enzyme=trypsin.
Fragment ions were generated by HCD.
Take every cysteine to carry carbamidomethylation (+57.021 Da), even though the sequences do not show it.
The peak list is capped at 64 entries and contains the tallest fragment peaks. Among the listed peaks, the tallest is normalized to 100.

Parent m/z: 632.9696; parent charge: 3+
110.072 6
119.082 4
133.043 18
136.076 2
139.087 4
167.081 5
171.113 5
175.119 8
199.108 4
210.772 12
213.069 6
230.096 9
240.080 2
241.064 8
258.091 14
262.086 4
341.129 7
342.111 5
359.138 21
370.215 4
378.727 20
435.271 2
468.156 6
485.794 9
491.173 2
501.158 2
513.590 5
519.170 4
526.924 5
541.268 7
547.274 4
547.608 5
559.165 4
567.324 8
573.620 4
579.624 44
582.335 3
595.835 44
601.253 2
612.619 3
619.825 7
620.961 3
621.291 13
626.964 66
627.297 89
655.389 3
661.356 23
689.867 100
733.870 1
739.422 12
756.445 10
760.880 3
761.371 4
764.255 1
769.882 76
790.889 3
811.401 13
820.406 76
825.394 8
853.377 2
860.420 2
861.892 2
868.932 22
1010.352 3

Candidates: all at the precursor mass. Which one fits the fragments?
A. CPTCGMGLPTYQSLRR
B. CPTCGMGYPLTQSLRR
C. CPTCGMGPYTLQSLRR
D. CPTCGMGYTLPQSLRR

The answer is D, CPTCGMGYTLPQSLRR. Matching the b and y ions to the spectrum gives 13 for A, 14 for B, 13 for C and 17 for D.

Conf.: 99%
Peak assignments:
y1 175.119
y6 756.445
y6²⁺ 378.727
y7²⁺ 435.271
y8²⁺ 485.794
y9²⁺ 567.324
y10²⁺ 595.835
y11²⁺ 661.356
y12²⁺ 689.867
y13²⁺ 769.882
y13³⁺ 513.590
y14²⁺ 820.406
y14³⁺ 547.274
y15²⁺ 868.932
y15³⁺ 579.624
b2 258.091
b3 359.138
b4 519.170
b7 764.255
b15²⁺ 861.892
y6-NH3 739.422
y6-NH3²⁺ 370.215
y13-H2O²⁺ 760.880
y13-NH3²⁺ 761.371
y14-H2O²⁺ 811.401
y15-NH3²⁺ 860.420
b2-H2O 240.080
b3-H2O 341.129
b4-H2O 501.158
b9-H2O 1010.352
b15-NH3²⁺ 853.377
a1 133.043
a2 230.096
a4 491.173
precursor-H2O³⁺ 626.964
precursor-NH3³⁺ 627.297
PT-CO internal 171.113
PT internal 199.108
TC internal 262.086
PQSLR internal 582.335
imm(Y) 136.076
y14³⁺ M+1 547.608